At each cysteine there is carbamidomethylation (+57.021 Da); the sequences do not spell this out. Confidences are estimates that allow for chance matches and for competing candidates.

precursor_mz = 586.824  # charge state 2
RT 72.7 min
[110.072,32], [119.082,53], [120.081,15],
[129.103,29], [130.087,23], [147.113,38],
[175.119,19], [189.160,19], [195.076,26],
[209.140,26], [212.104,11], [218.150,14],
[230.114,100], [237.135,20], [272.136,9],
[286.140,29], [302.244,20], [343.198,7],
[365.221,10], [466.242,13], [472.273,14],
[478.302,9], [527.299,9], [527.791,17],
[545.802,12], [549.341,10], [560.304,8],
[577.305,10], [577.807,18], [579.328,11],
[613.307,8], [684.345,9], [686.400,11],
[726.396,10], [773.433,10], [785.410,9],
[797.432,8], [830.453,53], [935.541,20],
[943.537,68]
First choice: TQLGSHALFAK
Confidence in the match: 99%
Modifications: none
Molecular formula: C53H85N15O15
Theoretical neutral mass: 1171.6350 Da
Backbone bonds with an ion: 9 of 10
Protein: S1 RNA-binding domain-containing protein 1 (SRBD1, A0A8V0YZG8)
Location: 770-780
Species: Gallus gallus
Precursor neutral mass: 1171.633 Da
Order taken from the database: T1-Q2
Peak annotations: 110.072 -> H immonium | 120.081 -> F immonium | 129.103 -> y1-H2O | 130.087 -> y1-NH3 | 147.113 -> y1 | 212.104 -> b2-H2O | 218.150 -> y2 | 230.114 -> b2 | 343.198 -> b3 | 365.221 -> y3 | 472.273 -> y9(2+) | 478.302 -> y4 | 527.299 -> y10-H2O(2+) | 527.791 -> y10-NH3(2+) | 549.341 -> y5 | 686.400 -> y6 | 773.433 -> y7 | 830.453 -> y8 | 943.537 -> y9

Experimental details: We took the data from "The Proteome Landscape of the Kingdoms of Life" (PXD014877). Sample details: organism: Gallus gallus; fraction: high-pH fraction 7. The proteins were cleaved with trypsin. Spectra from Q Exactive, fragmentation method HCD.